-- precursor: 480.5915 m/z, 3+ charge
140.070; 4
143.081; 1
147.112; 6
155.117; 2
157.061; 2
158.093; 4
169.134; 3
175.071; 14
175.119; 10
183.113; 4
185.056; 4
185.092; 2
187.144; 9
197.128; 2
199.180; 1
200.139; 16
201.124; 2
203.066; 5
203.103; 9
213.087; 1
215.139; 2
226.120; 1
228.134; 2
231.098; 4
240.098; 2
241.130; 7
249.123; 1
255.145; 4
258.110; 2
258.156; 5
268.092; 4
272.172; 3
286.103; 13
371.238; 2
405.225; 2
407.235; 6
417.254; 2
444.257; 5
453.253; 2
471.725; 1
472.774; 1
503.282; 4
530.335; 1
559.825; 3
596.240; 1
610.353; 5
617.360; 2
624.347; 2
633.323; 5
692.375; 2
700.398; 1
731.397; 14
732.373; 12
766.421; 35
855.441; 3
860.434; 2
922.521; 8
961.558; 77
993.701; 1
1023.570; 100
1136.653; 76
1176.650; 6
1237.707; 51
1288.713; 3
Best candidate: DSTLTRPPQTAPR (0.99)
Calculated mass: 1438.7528 Da
From protein: DMAP1-binding domain-containing protein (dip-2, A0A061AD00)
Location: 157-169
Protein's organism: Caenorhabditis elegans
Order taken from the database: D1-S2, P7-Q9, T10-A11
Assignments:
140.070; 4 "?"
143.081; 1 "?"
147.112; 6 "?"
155.117; 2 "?"
157.061; 2 "?"
158.093; 4 "y(1)-NH3"
169.134; 3 "?"
175.071; 14 "a(2)"
175.119; 10 "y(1)"
183.113; 4 "?"
185.056; 4 "b(2)-H2O"
185.092; 2 "?"
187.144; 9 "int. TL-CO"
197.128; 2 "int. TL-H2O"
199.180; 1 "?"
200.139; 16 "?"
201.124; 2 "?"
203.066; 5 "b(2)"
203.103; 9 "?"
213.087; 1 "?"
215.139; 2 "int. TL"
226.120; 1 "int. PQ"
228.134; 2 "?"
231.098; 4 "?"
240.098; 2 "?"
241.130; 7 "?"
249.123; 1 "?"
255.145; 4 "y(2)-NH3"
258.110; 2 "?"
258.156; 5 "int. TR"
268.092; 4 "?"
272.172; 3 "y(2)"
286.103; 13 "b(3)-H2O"
371.238; 2 "int. LTR"
405.225; 2 "?"
407.235; 6 "?"
417.254; 2 "?"
444.257; 5 "y(4)"
453.253; 2 "y(8)-NH3²⁺"
471.725; 1 "?"
472.774; 1 "?"
503.282; 4 "y(9)-H2O²⁺"
530.335; 1 "?"
559.825; 3 "y(10)-H2O²⁺"
596.240; 1 "?"
610.353; 5 "y(11)-H2O²⁺"
617.360; 2 "?"
624.347; 2 "?"
633.323; 5 "b(12)²⁺"
692.375; 2 "?"
700.398; 1 "?"
731.397; 14 "?"
732.373; 12 "?"
766.421; 35 "y(7)"
855.441; 3 "?"
860.434; 2 "?"
922.521; 8 "y(8)"
961.558; 77 "?"
993.701; 1 "?"
1023.570; 100 "y(9)"
1136.653; 76 "y(10)"
1176.650; 6 "?"
1237.707; 51 "y(11)"
1288.713; 3 "?"

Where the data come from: Taxonomy: Caenorhabditis elegans. Recorded for this sample: material: whole worm lysate, RNA bait pulldown; time: gravid adult; medium: NGM plates with E. coli HB101. Protease for the digest: trypsin. Source instrument: Q Exactive. These are deconvoluted peaks, so an ion of higher charge, the precursor included, can appear at its 1+ m/z.